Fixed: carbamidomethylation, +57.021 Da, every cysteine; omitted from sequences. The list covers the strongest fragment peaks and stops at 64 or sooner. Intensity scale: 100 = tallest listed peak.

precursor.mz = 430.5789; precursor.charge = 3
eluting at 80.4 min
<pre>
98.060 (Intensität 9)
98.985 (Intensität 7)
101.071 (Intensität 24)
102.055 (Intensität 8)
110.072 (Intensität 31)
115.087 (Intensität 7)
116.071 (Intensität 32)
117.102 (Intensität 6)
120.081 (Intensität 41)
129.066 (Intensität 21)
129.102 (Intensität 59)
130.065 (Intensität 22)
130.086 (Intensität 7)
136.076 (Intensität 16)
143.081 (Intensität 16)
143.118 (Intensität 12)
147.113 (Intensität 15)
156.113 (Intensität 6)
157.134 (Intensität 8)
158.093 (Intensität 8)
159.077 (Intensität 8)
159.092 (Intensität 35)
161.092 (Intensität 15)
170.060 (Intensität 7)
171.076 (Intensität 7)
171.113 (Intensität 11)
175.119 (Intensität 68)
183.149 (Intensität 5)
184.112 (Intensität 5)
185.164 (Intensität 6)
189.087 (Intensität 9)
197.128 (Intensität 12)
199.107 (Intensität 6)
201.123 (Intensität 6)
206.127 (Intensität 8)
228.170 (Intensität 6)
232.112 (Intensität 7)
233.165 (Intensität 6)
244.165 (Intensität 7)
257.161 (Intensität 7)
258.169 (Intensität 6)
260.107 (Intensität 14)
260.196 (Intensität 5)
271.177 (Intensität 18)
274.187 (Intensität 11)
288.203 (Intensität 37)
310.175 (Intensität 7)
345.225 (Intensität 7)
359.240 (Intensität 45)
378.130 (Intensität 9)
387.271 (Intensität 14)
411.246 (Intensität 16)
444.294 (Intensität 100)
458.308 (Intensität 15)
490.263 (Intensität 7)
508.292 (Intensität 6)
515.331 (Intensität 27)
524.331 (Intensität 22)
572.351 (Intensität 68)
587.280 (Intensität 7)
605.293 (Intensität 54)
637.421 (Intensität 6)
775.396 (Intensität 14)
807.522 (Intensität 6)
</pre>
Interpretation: KVFDDLGAGVLR
Estimated confidence: very strong, 99%
Formula: C58H96N16O17
Precursor mass error: +0.7 ppm
Share of listed intensity explained: 49%
Backbone bonds with an ion: 9 of 11
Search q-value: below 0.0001
Precursor neutral mass: 1288.715 Da
Stretches of unproven order: K1-V2, F3-D4
What each peak is:
<pre>
98.060 (Intensität 9) ?
98.985 (Intensität 7) ?
101.071 (Intensität 24) GA-CO internal
102.055 (Intensität 8) ?
110.072 (Intensität 31) ?
115.087 (Intensität 7) ?
116.071 (Intensität 32) ?
117.102 (Intensität 6) ?
120.081 (Intensität 41) immonium F
129.066 (Intensität 21) GA internal
129.102 (Intensität 59) ?
130.065 (Intensität 22) ?
130.086 (Intensität 7) ?
136.076 (Intensität 16) ?
143.081 (Intensität 16) ?
143.118 (Intensität 12) LG-CO internal
147.113 (Intensität 15) ?
156.113 (Intensität 6) ?
157.134 (Intensität 8) ?
158.093 (Intensität 8) y1-NH3
159.077 (Intensität 8) ?
159.092 (Intensität 35) ?
161.092 (Intensität 15) ?
170.060 (Intensität 7) ?
171.076 (Intensität 7) ?
171.113 (Intensität 11) LG internal
175.119 (Intensität 68) y1
183.149 (Intensität 5) ?
184.112 (Intensität 5) ?
185.164 (Intensität 6) ?
189.087 (Intensität 9) ?
197.128 (Intensität 12) ?
199.107 (Intensität 6) ?
201.123 (Intensität 6) ?
206.127 (Intensität 8) ?
228.170 (Intensität 6) b2
232.112 (Intensität 7) ?
233.165 (Intensität 6) ?
244.165 (Intensität 7) ?
257.161 (Intensität 7) ?
258.169 (Intensität 6) y5++
260.107 (Intensität 14) ?
260.196 (Intensität 5) ?
271.177 (Intensität 18) y2-NH3
274.187 (Intensität 11) ?
288.203 (Intensität 37) y2
310.175 (Intensität 7) ?
345.225 (Intensität 7) ?
359.240 (Intensität 45) ?
378.130 (Intensität 9) FDD internal
387.271 (Intensität 14) y3
411.246 (Intensität 16) ?
444.294 (Intensität 100) y4
458.308 (Intensität 15) ?
490.263 (Intensität 7) b4
508.292 (Intensität 6) ?
515.331 (Intensität 27) y5
524.331 (Intensität 22) ?
572.351 (Intensität 68) y6
587.280 (Intensität 7) b5-H2O
605.293 (Intensität 54) b5
637.421 (Intensität 6) ?
775.396 (Intensität 14) b7
807.522 (Intensität 6) ?
</pre>

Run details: The sample was obtained from Nematostella vectensis. The enzyme used for digestion was trypsin. Spectra from Q Exactive, fragmentation method HCD.